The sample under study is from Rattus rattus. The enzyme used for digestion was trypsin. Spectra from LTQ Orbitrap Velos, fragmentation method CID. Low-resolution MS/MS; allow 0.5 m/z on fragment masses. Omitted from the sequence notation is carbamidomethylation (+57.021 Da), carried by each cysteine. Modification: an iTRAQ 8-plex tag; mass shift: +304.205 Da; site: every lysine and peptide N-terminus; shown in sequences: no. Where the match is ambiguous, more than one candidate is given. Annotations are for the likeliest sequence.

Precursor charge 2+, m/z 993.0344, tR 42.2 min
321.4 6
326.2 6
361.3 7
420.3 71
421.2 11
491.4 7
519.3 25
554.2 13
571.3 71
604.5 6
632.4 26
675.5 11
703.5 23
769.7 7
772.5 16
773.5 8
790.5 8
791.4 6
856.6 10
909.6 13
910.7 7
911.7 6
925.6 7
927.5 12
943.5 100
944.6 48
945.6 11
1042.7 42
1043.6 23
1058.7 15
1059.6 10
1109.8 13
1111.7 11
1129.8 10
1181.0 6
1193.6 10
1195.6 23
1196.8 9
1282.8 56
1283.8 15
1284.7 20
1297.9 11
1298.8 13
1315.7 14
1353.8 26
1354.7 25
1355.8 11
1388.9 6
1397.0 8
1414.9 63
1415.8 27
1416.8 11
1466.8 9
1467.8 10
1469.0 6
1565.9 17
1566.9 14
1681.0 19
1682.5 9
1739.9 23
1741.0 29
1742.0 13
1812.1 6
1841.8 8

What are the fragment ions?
{"y9": 943.5, "y5": 571.3, "b1": 420.3, "b11": 1414.9, "y12": 1282.8, "y9 isotope": 944.6, "b7": 1042.7, "b14 isotope": 1741.0, "b11 isotope": 1415.8, "y13": 1353.8, "b3": 632.4, "b2": 519.3, "y13 isotope": 1354.7, "b7 isotope": 1043.6, "y11": 1195.6, "b14": 1739.9, "b4": 703.5, "y15": 1565.9, "b5-H2O": 772.5, "y10": 1058.7, "y12 isotope": 1283.8, "y15 isotope": 1566.9, "b10": 1315.7, "b6-H2O": 909.6, "b6": 927.5, "a4": 675.5, "b1 isotope": 421.2, "y8": 856.6, "b8": 1129.8, "y10 isotope": 1059.6, "y11 isotope": 1196.8, "y14": 1466.8, "b5": 790.5, "b5-H2O isotope": 773.5, "y9-H2O": 925.6, "y3": 361.3, "b6-H2O isotope": 910.7, "a2": 491.4, "a3": 604.5}

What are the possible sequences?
{"DVLASHDSSVVPLDAR": 0.99}

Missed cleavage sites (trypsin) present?
Missed sites: 0.

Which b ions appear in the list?
b1, b2, b3, b4, b5, b6, b7, b8, b10, b11 and b14.

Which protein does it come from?
Conserved oligomeric Golgi complex subunit 6 (Cog6, Q68FP9, Rattus norvegicus), residues 451 to 466.

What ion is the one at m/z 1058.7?
Ion: y10. m/z: 1058.7. Corresponds to the last 10 residues (DSSVVPLDAR), charge 1+.